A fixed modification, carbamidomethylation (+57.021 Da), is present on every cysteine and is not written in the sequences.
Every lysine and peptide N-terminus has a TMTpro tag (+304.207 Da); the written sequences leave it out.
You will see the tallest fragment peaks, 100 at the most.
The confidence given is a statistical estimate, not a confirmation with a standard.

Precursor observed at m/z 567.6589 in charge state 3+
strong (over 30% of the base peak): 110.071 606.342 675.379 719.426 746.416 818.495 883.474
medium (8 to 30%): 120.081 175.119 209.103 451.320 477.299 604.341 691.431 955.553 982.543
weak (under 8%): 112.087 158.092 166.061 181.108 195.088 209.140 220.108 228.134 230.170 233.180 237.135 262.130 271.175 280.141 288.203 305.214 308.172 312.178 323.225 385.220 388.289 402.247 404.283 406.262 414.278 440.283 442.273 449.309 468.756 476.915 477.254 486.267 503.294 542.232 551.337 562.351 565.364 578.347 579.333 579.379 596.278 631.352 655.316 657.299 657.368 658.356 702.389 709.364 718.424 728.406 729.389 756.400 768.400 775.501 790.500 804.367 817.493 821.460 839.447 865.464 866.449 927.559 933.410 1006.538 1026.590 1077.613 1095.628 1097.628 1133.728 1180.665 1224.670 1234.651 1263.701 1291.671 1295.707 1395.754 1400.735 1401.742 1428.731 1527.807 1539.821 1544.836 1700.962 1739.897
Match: TAEIVHAATTNLR
Match confidence: 0.99
Molecular formula: C67[13C]7H126N20[15N]2O23
Precursor mass error: +0.4 ppm
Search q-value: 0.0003
Measured neutral mass: 1699.955 Da
Residues the ladder does not order: none
Fragment matches: 110.071 immonium H, 746.416 y7, 883.474 y8, 606.342 b3, 719.426 b4, 818.495 b5, 675.379 y6, 982.543 y9, 604.341 y5, 175.119 y1, 477.299 b2, 955.553 b6, 209.103 int(HA), 691.431 a4, 1700.962 precursor, 578.347 a3, 1026.590 b7, 181.108 int(HA-CO), 406.262 b1, 1095.628 y10, 1295.707 y12, 790.500 a5, 305.214 tag ion, 1224.670 y11, 866.449 y8-NH3, 503.294 y4, 865.464 y8-H2O, 237.135 int(VH), 1097.628 b8, 728.406 y7-H2O, 385.220 y3-NH3, 158.092 y1-NH3, 729.389 y7-NH3, 271.175 y2-NH3, 657.368 y6-H2O, 209.140 int(VH-CO), 1180.665 b9-H2O, 288.203 y2, 1395.754 b11-H2O, 927.559 a6, 658.356 y6-NH3, 402.247 y3, 308.172 int(VHA), 1077.613 y10-H2O, 280.141 int(HAA), 449.309 a2, 112.087 immonium R-NH3, 486.267 y4-NH3, 228.134 int(NL)

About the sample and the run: This one is from Rattus norvegicus. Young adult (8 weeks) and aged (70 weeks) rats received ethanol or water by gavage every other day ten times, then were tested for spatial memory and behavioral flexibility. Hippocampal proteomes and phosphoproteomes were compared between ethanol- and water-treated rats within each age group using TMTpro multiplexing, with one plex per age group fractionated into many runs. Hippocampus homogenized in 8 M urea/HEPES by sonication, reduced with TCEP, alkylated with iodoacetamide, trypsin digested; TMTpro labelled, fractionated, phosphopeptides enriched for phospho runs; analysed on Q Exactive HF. Conditions of this sample: material: hippocampus; time: young adult (8 weeks old at start); tmt mix: ethanol gavage and water gavage rats; fraction: 4. For digestion, trypsin was used. These spectra were measured on Q Exactive HF.